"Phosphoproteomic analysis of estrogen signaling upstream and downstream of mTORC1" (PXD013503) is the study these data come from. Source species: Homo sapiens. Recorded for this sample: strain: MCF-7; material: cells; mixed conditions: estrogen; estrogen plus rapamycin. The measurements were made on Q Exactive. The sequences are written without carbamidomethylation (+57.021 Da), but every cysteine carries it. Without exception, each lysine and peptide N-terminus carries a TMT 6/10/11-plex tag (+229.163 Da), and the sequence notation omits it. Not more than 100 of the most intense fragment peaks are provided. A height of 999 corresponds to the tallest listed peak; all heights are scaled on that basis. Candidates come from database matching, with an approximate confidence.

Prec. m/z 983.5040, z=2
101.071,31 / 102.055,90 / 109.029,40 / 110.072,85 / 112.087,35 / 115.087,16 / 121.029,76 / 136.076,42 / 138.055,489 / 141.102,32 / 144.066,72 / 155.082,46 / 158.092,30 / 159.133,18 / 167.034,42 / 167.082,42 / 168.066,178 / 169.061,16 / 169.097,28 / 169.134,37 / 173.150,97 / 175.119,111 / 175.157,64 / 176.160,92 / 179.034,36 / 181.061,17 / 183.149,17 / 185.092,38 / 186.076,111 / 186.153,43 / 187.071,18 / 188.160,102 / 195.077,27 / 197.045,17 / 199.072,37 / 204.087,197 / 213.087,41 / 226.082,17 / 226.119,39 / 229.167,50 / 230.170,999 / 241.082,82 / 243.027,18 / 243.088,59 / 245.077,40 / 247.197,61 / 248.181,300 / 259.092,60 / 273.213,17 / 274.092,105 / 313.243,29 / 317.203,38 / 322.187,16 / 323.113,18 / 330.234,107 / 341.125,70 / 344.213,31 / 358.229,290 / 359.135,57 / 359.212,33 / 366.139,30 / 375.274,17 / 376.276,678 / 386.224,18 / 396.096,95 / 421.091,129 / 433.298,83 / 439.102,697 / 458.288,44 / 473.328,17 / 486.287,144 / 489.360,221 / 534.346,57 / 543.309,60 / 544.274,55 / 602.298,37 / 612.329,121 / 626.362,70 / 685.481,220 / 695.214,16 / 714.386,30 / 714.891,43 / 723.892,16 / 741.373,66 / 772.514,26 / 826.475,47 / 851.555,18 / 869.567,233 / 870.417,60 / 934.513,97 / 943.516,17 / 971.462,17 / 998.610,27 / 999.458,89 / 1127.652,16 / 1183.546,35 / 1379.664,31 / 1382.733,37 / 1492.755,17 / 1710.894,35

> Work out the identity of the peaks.
y1 +K = 376.276, y2 +L = 489.360, y4 +PV = 685.481, y5 +S = 772.514, y6 +P = 869.567, y7 +E = 998.610, y8 +E = 1127.652, b1 +Q = 358.229, b2 +Q = 486.287, b3 +G = 543.309, y6-H2O = 851.555, y11-H3PO4 = 1382.733, b4-H3PO4 = 612.329, b5-H3PO4 = 741.373, b6-H3PO4 = 870.417, b7-H3PO4 = 999.458, b9-H3PO4 = 1183.546, b11-H3PO4 = 1379.664, b12-H3PO4 = 1492.755, a1 = 330.234, a2 = 458.288, prec-H3PO4^2 = 934.513, imm(Q) = 101.071, imm(E) = 102.055, whole tag = 230.170

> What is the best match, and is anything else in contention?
{"QQGS(ph)EEEPSPVLK": "99%"}

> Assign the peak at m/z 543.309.
m/z 543.309 is assigned as b3, that is, the first 3 residues (QQG), charge 1+.

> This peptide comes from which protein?
Synaptotagmin-like protein 2 (SYTL2, Q9HCH5), residues 485 to 497.